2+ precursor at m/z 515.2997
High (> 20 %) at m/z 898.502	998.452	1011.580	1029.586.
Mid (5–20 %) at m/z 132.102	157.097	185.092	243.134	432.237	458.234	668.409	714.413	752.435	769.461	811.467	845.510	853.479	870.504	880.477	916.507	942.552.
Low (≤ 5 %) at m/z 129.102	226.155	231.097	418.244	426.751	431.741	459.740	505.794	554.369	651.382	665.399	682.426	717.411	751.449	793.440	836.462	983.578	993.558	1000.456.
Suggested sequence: SPKKLNTEL (almost certain, 99%)
Modifications: none | Calculated monoisotopic mass: 1028.5866 Da | Precursor error: -1.7 ppm | Explained intensity: 38% | Organism: Homo sapiens
Peak labels: 132.102 is y1, 717.411 is y6, 845.510 is y7, 942.552 is y8, 185.092 is b2, 554.369 is b5, 668.409 is b6, 769.461 is b7, 898.502 is b8, 243.134 is y2-H2O, 651.382 is b6-NH3, 751.449 is b7-H2O, 752.435 is b7-NH3, 880.477 is b8-H2O, 157.097 is a2, 870.504 is a8, 682.426 is internal-PKKLNT

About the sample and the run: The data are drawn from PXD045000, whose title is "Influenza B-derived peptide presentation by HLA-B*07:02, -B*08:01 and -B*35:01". The material is from Homo sapiens. Cryomilled cell lysis, HLA-I immunoaffinity purification with W6/32, acid elution, RP-HPLC fractionation pooled into 9 pools, iRT peptides spiked; DDA LC-MS/MS on Q Exactive Plus. Experimental condition: strain: C1R.B*07:02; material: B-lymphoblastoid cells; genotype: transfected with HLA-B*07:02; treatment: uninfected; extract: HLA class I peptides immunopurified with W6/32 antibody; fraction: pool 1. No protease was used to prepare these peptides.